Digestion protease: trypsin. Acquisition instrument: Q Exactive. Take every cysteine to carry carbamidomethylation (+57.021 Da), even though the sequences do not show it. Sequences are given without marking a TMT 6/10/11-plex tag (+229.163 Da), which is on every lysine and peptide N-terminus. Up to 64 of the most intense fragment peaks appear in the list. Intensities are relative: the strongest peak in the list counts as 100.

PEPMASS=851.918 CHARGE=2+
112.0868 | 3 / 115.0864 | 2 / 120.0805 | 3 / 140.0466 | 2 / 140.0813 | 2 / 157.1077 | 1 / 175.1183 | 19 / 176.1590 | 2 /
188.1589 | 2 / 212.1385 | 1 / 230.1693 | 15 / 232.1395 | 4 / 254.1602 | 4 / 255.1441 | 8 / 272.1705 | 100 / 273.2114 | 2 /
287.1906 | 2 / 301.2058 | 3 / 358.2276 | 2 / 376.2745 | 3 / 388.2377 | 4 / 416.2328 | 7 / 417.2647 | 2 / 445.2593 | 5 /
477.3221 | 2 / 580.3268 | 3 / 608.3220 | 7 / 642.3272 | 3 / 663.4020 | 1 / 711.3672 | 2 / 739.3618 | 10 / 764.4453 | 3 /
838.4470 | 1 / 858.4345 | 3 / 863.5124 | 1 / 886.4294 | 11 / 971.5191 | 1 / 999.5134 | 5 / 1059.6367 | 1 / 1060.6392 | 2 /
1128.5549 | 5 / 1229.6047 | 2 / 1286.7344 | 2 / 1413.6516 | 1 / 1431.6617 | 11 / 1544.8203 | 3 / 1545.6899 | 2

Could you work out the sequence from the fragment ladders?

Given a precursor m/z of 851.918 and a charge of 2+, the neutral mass equals 1701.821 Da.

From the N-terminus, the b series, with one proton (1.007) as its origin:
b1 301.2058: +300.1985 = A with the terminal +229.16
b2 358.2276: +57.0218 = G
b3 445.2593: +87.0317 = S
b4 608.3220: +163.0627 = Y
b5 739.3618: +131.0398 = M
b6 886.4294: +147.0676 = F
b7 999.5134: +113.0840 = L/I
b8 1128.5549: +129.0415 = E
b9 1229.6047: +101.0498 = T
b11 1431.6617: +202.0570 = a gap that fits D + S (order open)
Remainder from the last b ion to MH+ minus water: 253.16 = a gap that fits P + R (order open)

Partial sequence: AGSYMFLET{202.0570}{253.16}. Any L could be I.

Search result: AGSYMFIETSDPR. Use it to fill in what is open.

The gap of 202.0570 is SD, calculated 202.059.
The gap of 253.16 is PR, calculated 253.154.
The peptide's calculated mass is 1701.824 Da.

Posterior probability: 99%
Fragment assignments: 112.0868 is R-NH3 immonium, 120.0805 is F immonium, 157.1077 is y1-H2O, 175.1183 is y1, 230.1693 is cleaved tag, 254.1602 is y2-H2O, 255.1441 is y2-NH3, 272.1705 is y2, 273.2114 is a1, 301.2058 is b1, 358.2276 is b2, 417.2647 is a3, 445.2593 is b3, 580.3268 is a4, 608.3220 is b4, 711.3672 is a5, 739.3618 is b5, 858.4345 is a6, 886.4294 is b6, 971.5191 is a7, 999.5134 is b7, 1128.5549 is b8, 1229.6047 is b9, 1413.6516 is b11-H2O, 1431.6617 is b11